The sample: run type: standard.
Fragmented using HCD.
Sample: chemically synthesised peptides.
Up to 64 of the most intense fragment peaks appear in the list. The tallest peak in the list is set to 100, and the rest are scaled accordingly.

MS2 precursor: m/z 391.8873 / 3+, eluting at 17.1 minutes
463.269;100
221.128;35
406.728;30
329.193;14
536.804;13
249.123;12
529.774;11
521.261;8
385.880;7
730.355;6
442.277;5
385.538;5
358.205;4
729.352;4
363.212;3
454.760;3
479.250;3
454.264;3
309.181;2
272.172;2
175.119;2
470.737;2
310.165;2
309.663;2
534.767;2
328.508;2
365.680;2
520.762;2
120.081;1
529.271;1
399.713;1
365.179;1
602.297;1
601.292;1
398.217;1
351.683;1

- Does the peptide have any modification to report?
  No, there is none to report.

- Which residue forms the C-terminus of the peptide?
  Arginine, written R.

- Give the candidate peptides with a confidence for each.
  TFISHSGIRR
Confidence: high

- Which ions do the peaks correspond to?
  imm(F) 120.081; y1 175.119; a2 221.128; b2 249.123; y8+++ 309.181; y9+++ 358.205; y6++ 363.212; b7++ 365.680; parent-H2O+++ 385.880; y7-NH3++ 398.217; y7++ 406.728; y8-H2O++ 454.264; y8-NH3++ 454.760; y8++ 463.269; y9++ 536.804; b7 730.355
Looks chimeric with: LTRDDQLGPR/3 at m/z 390.88, with y2 272.172; y3 329.193; y4 442.277; b5 601.292; b6 729.352